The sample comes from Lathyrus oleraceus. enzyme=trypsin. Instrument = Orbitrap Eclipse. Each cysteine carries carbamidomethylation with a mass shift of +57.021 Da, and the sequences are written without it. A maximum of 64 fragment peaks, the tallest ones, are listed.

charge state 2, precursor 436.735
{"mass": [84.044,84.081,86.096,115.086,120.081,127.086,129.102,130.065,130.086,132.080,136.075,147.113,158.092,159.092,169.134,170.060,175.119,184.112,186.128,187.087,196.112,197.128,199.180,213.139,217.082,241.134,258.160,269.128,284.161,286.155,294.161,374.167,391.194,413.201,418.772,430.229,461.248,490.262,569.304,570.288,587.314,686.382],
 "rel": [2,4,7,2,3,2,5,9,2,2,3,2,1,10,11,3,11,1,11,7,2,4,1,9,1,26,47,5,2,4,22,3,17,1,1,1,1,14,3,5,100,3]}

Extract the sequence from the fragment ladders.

Precursor at m/z 436.735 and 2+, hence neutral mass 871.455 Da.

For the y series, read from the C-terminus and start from water plus a proton (19.018):
y1 175.119: +156.101 = R
y3 391.194: +216.075 = a gap that may be D + T, or E + S (this step gives no order)
y4 490.262: +99.068 = V
y5 587.314: +97.052 = P
y6 686.382: +99.068 = V
Difference between MH+ and the last y ion: 186.08 = W

Reading the b ions from the N-terminus, with a proton (1.007) as the start:
b2 286.155: +285.148 = a gap that may be E + R, or V + W (this step gives no order)
b 569.304: +283.149 = a gap that may be P + W (this step gives no order)
How far from the last b ion to MH+ minus water? 285.15 = a gap that may be E + R, or V + W (this step gives no order)

The complement of y 391.194 lies 87.03 from b 569.304: S
The complement of y 175.119 lies 129.05 from b 569.304: E

Sequence matched: WVPVSER (theoretical mass 871.455 Da).

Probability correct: 0.99
Peak identities: y1 +R = 175.119, y3 +SE = 391.194, y4 +V = 490.262, y5 +P = 587.314, y5(2+) = 294.161, y6 +V = 686.382, b2 +WV = 286.155, b5 +PVS = 569.304, y1-NH3 = 158.092, y3-NH3 = 374.167, y5-NH3 = 570.288, a2 = 258.160, int VP-CO = 169.134, int VP = 197.128, int SE = 217.082, int PVS = 284.161, int PVSE = 413.201, imm. E-H2O = 84.044, imm. W = 159.092